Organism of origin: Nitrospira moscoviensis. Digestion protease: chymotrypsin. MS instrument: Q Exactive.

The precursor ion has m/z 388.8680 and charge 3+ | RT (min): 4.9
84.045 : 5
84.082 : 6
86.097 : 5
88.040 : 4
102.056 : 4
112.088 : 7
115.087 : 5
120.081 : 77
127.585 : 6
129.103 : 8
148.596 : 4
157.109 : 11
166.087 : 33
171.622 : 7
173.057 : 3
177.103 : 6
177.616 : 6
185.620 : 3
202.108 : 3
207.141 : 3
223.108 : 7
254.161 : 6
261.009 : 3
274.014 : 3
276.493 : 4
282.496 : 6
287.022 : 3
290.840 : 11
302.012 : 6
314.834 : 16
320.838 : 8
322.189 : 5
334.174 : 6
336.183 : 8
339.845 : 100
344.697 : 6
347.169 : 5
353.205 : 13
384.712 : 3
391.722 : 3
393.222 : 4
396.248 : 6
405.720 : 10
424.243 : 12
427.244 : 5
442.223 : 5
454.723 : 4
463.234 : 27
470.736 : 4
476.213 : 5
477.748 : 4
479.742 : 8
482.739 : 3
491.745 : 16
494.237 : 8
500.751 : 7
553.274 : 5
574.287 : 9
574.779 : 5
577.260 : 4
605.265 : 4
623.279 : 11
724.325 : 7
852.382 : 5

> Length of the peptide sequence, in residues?
10 residues.

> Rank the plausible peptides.
RRGATERDGF
Chance of being right: 99%

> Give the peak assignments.
immonium E-H2O at 84.045; immonium D at 88.040; immonium E at 102.056; immonium R-NH3 at 112.088; immonium F at 120.081; b2-NH3^2 at 148.596; b2^2 at 157.109; y1 at 166.087; int. DG at 173.057; b3-NH3^2 at 177.103; b3^2 at 185.620; y2 at 223.108; b6^2 at 336.183; b3-NH3 at 353.205; b7-NH3^2 at 405.720; b4-NH3 at 424.243; b8-NH3^2 at 463.234; b9-NH3^2 at 491.745; y4 at 494.237; y5-H2O at 605.265; y5 at 623.279; y6 at 724.325; y8 at 852.382